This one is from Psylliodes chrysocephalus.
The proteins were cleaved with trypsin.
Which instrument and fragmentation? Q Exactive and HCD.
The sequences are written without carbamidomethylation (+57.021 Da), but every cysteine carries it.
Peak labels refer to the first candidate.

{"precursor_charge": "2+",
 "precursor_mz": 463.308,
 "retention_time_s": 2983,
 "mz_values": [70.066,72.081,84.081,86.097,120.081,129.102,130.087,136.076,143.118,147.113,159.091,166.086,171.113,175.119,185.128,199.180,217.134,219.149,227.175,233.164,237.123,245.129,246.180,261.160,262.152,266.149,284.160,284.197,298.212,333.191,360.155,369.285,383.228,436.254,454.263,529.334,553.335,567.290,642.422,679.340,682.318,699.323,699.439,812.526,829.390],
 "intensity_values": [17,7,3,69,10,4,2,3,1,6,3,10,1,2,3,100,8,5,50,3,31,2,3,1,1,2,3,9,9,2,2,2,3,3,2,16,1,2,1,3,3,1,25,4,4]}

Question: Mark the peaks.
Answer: 70.066 (imm(P)); 72.081 (imm(V)); 84.081 (imm(K-NH3)); 86.097 (imm(L/I)); 129.102 (y1-H2O); 130.087 (y1-NH3); 143.118 (int. LG-CO); 147.113 (y1); 171.113 (int. LG); 199.180 (a2); 227.175 (b2); 246.180 (y2); 266.149 (int. PSV-H2O); 284.160 (int. PSV); 284.197 (b3); 383.228 (int. PSVV); 529.334 (y5); 642.422 (y6); 699.439 (y7); 812.526 (y8)

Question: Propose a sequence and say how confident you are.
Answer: LLGLPSVVK
ID confidence: confident, 99%
Not ruled out: n/a